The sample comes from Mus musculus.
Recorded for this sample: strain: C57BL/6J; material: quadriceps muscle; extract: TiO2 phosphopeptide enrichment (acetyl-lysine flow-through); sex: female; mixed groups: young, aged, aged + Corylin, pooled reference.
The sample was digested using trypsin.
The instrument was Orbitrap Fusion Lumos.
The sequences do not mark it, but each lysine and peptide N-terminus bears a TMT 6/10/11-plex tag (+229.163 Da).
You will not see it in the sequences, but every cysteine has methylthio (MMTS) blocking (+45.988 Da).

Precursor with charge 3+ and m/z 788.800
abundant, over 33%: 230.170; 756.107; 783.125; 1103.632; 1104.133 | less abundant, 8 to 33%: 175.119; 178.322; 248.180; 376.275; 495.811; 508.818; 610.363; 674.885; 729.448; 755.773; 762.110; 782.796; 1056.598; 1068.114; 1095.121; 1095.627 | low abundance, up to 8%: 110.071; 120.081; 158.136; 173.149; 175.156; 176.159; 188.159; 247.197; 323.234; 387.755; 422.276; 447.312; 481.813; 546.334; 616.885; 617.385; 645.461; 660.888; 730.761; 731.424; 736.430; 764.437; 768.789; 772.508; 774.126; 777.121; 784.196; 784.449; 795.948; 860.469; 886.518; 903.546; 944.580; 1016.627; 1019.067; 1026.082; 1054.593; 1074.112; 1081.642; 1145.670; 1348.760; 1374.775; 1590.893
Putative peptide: GKQAFTQQ(deam)IEELKR
Estimated confidence: 0.99
Other contenders: none close
Molecular formula: C97[13C]12H181N24[15N]3O30
Monoisotopic mass: 2363.3781 Da
Intensity explained: 37%
Matched peaks: 120.08 imm(F) | 175.12 y1 | 230.17 whole tag | 323.23 y3++ | 387.76 y4++ | 422.28 b4++ | 495.81 b5++ | 508.82 y6++ | 546.33 b6++ | 610.36 b7++ | 645.46 y3 | 674.89 b8++ | 731.42 b9++ | 772.51 b3 | 782.80 p-H2O+++ | 783.13 p-NH3+++ | 795.95 b10++ | 860.47 b11++ | 886.52 y5-NH3 | 903.55 y5 | 1016.63 y6 | 1145.67 y7 | 1348.76 b8 | 1374.78 y9 | 1590.89 b10